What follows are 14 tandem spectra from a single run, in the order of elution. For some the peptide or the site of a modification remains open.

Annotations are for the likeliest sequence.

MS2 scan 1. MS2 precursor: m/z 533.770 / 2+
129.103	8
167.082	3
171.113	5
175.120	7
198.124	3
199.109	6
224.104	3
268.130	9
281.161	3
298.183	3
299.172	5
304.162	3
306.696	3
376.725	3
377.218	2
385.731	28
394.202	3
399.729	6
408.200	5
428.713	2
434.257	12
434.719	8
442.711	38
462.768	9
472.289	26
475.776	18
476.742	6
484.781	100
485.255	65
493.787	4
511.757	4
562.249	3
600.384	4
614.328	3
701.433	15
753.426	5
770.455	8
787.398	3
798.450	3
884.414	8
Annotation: 171.113 a2; 175.120 y1; 199.109 b2; 268.130 b3-98; 385.731 y7-98^2; 434.257 y8-98^2; 434.719 y7^2; 472.289 y4; 484.781 precursor-98^2; 600.384 y5; 701.433 y6; 770.455 y7-98
Possible peptides:
1. TPS(ph)TKPTVR (99%)
Modified residues: phosphorylation on S3
Calculated mass: 1065.5220 Da
Neutral mass: 1065.525 Da
Order not shown by the fragments: T1-P2, P6-V8

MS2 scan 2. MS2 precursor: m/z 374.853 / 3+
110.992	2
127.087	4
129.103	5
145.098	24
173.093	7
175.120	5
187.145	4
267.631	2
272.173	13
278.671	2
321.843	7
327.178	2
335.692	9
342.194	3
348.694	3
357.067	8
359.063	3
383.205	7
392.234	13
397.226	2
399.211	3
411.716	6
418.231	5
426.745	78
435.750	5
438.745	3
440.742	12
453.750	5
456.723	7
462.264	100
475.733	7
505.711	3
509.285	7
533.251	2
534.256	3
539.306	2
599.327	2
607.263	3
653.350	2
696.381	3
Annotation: 145.098 a2; 173.093 b2; 175.120 y1; 272.173 y2; 278.671 y4^2; 327.178 y5-17^2; 335.692 y5^2; 342.194 precursor-98^3; 392.234 y6^2; 399.211 int. NQR; 426.745 y7-98^2; 462.264 y8-98^2; 475.733 y7^2; 539.306 y4-17; 653.350 y5-17
Possible peptides:
1. TAS(ph)LNQRPR (99%)
Modified residues: phosphorylation on S3
Calculated mass: 1121.5343 Da
Neutral mass: 1121.537 Da
Order not shown by the fragments: T1-A2, Q6-R7

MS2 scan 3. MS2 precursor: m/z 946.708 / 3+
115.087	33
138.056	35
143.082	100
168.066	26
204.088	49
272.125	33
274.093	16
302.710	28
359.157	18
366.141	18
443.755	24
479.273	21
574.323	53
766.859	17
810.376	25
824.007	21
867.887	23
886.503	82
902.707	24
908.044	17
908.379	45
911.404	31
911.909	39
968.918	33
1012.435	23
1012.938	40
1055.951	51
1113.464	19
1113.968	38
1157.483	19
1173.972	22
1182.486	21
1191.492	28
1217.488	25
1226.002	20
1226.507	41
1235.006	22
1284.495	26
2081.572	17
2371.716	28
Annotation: 115.087 a2; 143.082 b2; 272.125 b3; 359.157 b4; 443.755 y9^2; 479.273 y10^2; 574.323 y6; 766.859 y15^2; 810.376 y16^2; 867.887 y17^2; 886.503 y9; 911.404 y18^2; 911.909 y18^2 iso1; 968.918 y19^2; 1012.435 y20^2; 1012.938 y20^2 iso1; 1055.951 y21^2; 1113.464 y22^2; 1113.968 y22^2 iso1; 1191.492 y24-98^2; 1235.006 y25-98^2
Possible peptides:
1. AAESS(ph)SDSSDSDSSEDDEAPSKPAGTTK (55%)
2. AAESSS(ph)DSSDSDSSEDDEAPSKPAGTTK (45%)
The fragments leave the site open.
Neutral mass: 2837.102 Da

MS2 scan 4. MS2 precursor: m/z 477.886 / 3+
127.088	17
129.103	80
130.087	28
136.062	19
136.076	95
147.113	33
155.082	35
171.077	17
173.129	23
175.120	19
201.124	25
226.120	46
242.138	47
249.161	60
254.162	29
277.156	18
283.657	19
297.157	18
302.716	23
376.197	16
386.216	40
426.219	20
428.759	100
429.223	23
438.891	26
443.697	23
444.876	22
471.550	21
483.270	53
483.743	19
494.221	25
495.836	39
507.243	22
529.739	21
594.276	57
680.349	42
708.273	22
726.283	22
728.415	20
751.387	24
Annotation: 127.088 a2; 155.082 b2; 175.120 y1; 226.120 b3; 242.138 y5^2; 283.657 y6-98^2; 297.157 b4; 376.197 y9-98^2; 386.216 y4; 483.270 y5; 483.743 y12-98^2; 680.349 y8-98; 751.387 y9-98
Possible peptides:
1. GPAAASGAAGGT(ph)PPGGR (99%)
Modified residues: phosphorylation on T12
Calculated mass: 1430.6304 Da
Neutral mass: 1430.636 Da
Order not shown by the fragments: G1-P2, A5-T12, P14-G16

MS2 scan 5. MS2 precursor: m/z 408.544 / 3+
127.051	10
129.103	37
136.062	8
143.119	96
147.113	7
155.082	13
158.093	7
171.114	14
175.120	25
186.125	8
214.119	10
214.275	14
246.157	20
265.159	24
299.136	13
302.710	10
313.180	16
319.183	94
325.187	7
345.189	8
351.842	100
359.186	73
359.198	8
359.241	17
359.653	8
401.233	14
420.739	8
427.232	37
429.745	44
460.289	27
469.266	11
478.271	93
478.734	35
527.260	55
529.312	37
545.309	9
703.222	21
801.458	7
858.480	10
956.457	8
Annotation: 143.119 a2; 155.082 int. PG; 158.093 y1-17; 171.114 b2; 175.120 y1; 186.125 int. GK; 246.157 y2; 265.159 y5-98^2; 299.136 int. PGSG; 325.187 b4; 351.842 y10^3; 359.241 y3; 401.233 y8-98^2; 427.232 int. PGSGK; 429.745 y9-98^2; 460.289 y4; 478.271 y10-98^2; 478.734 y9^2; 527.260 y10^2; 529.312 y5-98; 801.458 y8-98; 858.480 y9-98; 956.457 y9
Possible peptides:
1. GLPGSGKS(ph)TLAR (95%)
Modified residues: phosphorylation on S8
Calculated mass: 1222.6071 Da
Neutral mass: 1222.610 Da
Order not shown by the fragments: G1-L2, S5-S8

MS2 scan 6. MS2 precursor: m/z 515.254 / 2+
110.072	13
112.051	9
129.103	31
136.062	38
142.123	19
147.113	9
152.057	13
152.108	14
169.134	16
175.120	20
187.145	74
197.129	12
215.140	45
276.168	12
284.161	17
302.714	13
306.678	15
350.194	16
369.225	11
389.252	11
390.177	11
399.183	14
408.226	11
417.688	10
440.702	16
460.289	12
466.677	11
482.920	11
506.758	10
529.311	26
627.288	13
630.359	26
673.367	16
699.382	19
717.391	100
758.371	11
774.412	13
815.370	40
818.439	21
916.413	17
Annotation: 175.120 y1; 187.145 a2; 197.129 b2-18; 215.140 b2; 276.168 y2; 284.161 b3-18; 389.252 y3; 399.183 y7-18^2; 460.289 y4; 529.311 y5-98; 627.288 y5; 630.359 y6-98; 717.391 y7-98; 815.370 y7; 818.439 y8-98; 916.413 y8
Possible peptides:
1. LTSTS(ph)AITR (99%)
Modified residues: phosphorylation on S5
Calculated mass: 1028.4903 Da
Neutral mass: 1028.493 Da
Order not shown by the fragments: S3-T4

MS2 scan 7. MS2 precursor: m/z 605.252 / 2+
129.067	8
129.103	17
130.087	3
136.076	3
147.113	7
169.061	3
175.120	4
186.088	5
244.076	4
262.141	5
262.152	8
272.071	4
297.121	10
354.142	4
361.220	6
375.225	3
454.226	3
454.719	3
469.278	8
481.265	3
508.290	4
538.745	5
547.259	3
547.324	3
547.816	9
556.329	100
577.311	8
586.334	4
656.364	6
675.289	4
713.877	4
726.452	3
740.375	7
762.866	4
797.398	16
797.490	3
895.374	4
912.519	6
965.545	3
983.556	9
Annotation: 136.076 imm. Y; 169.061 b2-18; 175.120 y1; 262.152 y2; 297.121 b3-18; 354.142 b4-18; 361.220 y3; 508.290 y4; 577.311 y5-98; 675.289 y5; 740.375 y6-98; 797.398 y7-98; 895.374 y7
Possible peptides:
1. EGQGYS(ph)FVSR (99%)
Modified residues: phosphorylation on S6
Calculated mass: 1208.4863 Da
Neutral mass: 1208.489 Da
Order not shown by the fragments: E1-Q3, G4-Y5

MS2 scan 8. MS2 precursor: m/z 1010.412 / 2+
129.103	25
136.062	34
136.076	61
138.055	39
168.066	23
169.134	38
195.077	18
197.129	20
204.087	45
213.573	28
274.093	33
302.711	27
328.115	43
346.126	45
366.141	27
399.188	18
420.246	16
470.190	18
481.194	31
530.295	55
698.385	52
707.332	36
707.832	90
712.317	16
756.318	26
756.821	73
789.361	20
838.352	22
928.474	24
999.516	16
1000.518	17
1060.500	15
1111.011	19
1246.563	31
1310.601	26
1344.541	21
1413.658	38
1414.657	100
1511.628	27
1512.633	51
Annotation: 129.103 y1-18; 136.076 imm. Y; 328.115 b3-18; 346.126 b3; 470.190 int. PAGED; 707.332 y14-98^2; 756.318 y14^2; 1413.658 y14-98; 1511.628 y14
Possible peptides:
1. ETDYPAGEDLSES(ph)GQVDK (30%)
2. ETDYPAGEDLS(ph)ESGQVDK (30%)
The fragments leave the site open.
Neutral mass: 2018.809 Da

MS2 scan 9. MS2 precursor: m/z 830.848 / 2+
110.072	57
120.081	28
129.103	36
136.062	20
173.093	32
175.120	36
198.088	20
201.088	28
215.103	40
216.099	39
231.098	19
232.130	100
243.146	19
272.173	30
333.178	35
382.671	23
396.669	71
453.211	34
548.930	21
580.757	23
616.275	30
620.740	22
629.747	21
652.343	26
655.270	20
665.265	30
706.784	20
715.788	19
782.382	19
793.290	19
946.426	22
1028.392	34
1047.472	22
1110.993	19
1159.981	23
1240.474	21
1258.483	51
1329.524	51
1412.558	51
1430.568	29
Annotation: 120.081 imm. F; 215.103 y2-17; 232.130 y2; 243.146 b2; 333.178 y3; 620.740 b11-17^2; 706.784 b13-17^2; 793.290 b7; 1240.474 b11-17; 1412.558 b13-17
Possible peptides:
1. KNS(ph)GPNDSFTEATNV (60%)
2. KNSGPNDS(ph)FTEATNV (20%)
3. KNSGPNDSFT(ph)EATNV (10%)
The fragments leave the site open.
Neutral mass: 1659.681 Da

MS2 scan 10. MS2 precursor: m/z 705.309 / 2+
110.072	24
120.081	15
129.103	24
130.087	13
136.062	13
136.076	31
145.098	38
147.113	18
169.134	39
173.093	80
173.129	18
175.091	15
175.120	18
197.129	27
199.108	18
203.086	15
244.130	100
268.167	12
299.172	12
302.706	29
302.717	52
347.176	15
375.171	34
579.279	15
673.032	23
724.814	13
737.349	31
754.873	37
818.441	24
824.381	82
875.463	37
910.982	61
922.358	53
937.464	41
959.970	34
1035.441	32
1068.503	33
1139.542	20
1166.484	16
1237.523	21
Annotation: 120.081 imm. F; 129.103 y1-18; 130.087 y1-17; 145.098 a2; 147.113 y1; 173.093 b2; 175.091 int. AM-28; 203.086 int. AM; 244.130 b3; 347.176 a4; 375.171 b4; 579.279 y5-98; 737.349 y7-98; 824.381 y8-98; 922.358 y8; 937.464 y9-98; 1035.441 y9; 1068.503 y10-98; 1139.542 y11-98; 1166.484 y10; 1237.523 y11
Possible peptides:
1. TAAMLSSAES(ph)FSK (65%)
2. TAAMLSSAESFS(ph)K (15%)
3. TAAMLSS(ph)AESFSK (15%)
The fragments leave the site open.
Neutral mass: 1408.603 Da

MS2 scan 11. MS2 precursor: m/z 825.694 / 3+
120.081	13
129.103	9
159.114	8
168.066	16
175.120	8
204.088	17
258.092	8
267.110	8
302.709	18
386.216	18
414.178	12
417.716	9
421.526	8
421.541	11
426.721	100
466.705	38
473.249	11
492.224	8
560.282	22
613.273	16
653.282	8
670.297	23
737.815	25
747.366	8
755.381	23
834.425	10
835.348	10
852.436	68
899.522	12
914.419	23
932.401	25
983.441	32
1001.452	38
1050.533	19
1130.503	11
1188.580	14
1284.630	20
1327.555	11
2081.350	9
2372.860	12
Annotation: 120.081 imm. F; 175.120 y1; 258.092 int. PC(cam); 267.110 b2; 386.216 y3; 414.178 b3; 417.716 y8-18^2; 426.721 y8^2; 473.249 y4; 492.224 b9-18^2; 560.282 y11-98^2; 613.273 b5; 670.297 b6; 737.815 y13^2; 755.381 y7; 834.425 y8-18; 852.436 y8; 914.419 b8; 983.441 b9-18; 1001.452 b9; 1050.533 y10; 1327.555 b12-98
Possible peptides:
1. EHFQAGPFSPC(cam)S(ph)PTPPGQSPNR (90%)
2. EHFQAGPFSPC(cam)SPT(ph)PPGQSPNR (5%)
The fragments leave the site open.
Modified residues: carbamidomethylation on C11 and phosphorylation on S12
Calculated mass: 2474.0475 Da
Neutral mass: 2474.060 Da
Order not shown by the fragments: E1-H2, Q4-A5, P7-F8, P10-S12, P13-T14, P16-Q18, P20-N21

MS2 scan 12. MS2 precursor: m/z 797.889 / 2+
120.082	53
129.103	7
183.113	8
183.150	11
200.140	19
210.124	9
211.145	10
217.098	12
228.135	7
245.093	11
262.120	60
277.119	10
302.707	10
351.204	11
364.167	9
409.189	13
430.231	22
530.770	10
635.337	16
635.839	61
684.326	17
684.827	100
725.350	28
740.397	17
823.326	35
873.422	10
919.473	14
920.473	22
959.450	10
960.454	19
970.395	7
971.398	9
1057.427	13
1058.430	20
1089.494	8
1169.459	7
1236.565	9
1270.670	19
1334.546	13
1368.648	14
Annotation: 200.140 a2; 210.124 b2-18; 228.135 b2; 635.337 y13-98^2; 684.326 y13^2; 725.350 y14-17^2; 919.473 y9
Possible peptides:
1. QVPLAS(ph)PSSMSAALR (60%)
Neutral mass: 1593.763 Da

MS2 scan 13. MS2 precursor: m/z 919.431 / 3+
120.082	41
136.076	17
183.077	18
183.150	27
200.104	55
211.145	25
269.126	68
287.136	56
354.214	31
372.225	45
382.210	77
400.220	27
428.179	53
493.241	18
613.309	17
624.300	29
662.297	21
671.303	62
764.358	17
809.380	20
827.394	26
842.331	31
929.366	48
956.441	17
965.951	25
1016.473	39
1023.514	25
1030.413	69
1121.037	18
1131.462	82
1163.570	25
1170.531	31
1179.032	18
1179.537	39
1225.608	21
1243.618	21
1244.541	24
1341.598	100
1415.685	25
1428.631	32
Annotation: 120.082 imm. F; 183.077 b2-17; 183.150 int. LP-28; 200.104 b2; 211.145 int. LP; 269.126 b3-18; 287.136 b3; 354.214 y3-18; 372.225 y3; 382.210 b4-18; 400.220 b4; 428.179 int. PSDQ; 624.300 int. PSDQPV; 662.297 y12-18^2; 671.303 y12^2; 809.380 b8-18; 827.394 b8; 842.331 y7; 929.366 y8; 956.441 y18-18^2; 1023.514 b10; 1030.413 y9; 1131.462 y10; 1163.570 b12-18; 1170.531 y22-17^2; 1179.032 y22^2; 1179.537 y22^2 iso1; 1243.618 y12-98; 1244.541 y11; 1341.598 y12; 1415.685 b14; 1428.631 y13
Possible peptides:
1. AQSLPSDQPVGTFSPLTTSDTSS(ph)PQK (80%)
2. AQSLPSDQPVGTFSPLTTSDTS(ph)SPQK (15%)
The fragments leave the site open.
Neutral mass: 2755.271 Da

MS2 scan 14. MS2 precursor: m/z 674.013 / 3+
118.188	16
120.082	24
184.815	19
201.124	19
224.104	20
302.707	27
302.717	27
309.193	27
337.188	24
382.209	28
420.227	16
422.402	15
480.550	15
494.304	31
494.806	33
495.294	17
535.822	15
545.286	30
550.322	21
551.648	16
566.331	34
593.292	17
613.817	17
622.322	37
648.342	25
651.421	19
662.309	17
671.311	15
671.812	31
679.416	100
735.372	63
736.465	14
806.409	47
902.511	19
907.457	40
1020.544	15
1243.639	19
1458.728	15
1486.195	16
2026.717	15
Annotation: 201.124 int. SL; 382.209 int. PGGGL; 495.294 int. PGGGLI; 545.286 y10-98^2; 566.331 b7; 622.322 y12-98^2; 648.342 y5; 651.421 a8; 662.309 y12-18^2; 671.311 y12^2; 679.416 b8; 735.372 y6; 806.409 y7; 902.511 b11-98; 907.457 y8; 1020.544 y9; 1243.639 y12-98
Possible peptides:
1. APGGGLILPGS(ph)LTASLEC(cam)VK (90%)
Modified residues: phosphorylation on S11 and carbamidomethylation on C18
Calculated mass: 2019.0112 Da
Neutral mass: 2019.017 Da
Order not shown by the fragments: A1-I7, P9-S11, L16-K20

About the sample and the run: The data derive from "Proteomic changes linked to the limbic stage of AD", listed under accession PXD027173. Origin (species): Homo sapiens. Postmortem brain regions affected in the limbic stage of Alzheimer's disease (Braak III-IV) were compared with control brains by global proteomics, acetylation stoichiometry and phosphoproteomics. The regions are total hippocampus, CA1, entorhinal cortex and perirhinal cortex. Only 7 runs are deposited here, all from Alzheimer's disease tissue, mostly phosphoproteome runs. Sample details: material: brain tissue, perirhinal cortex; clinical group: Alzheimer's disease (Braak stage III-IV); extract: Fe(III)-IMAC phosphopeptide enrichment. The protease used was trypsin. Instrument and fragmentation method: Q Exactive HF, HCD.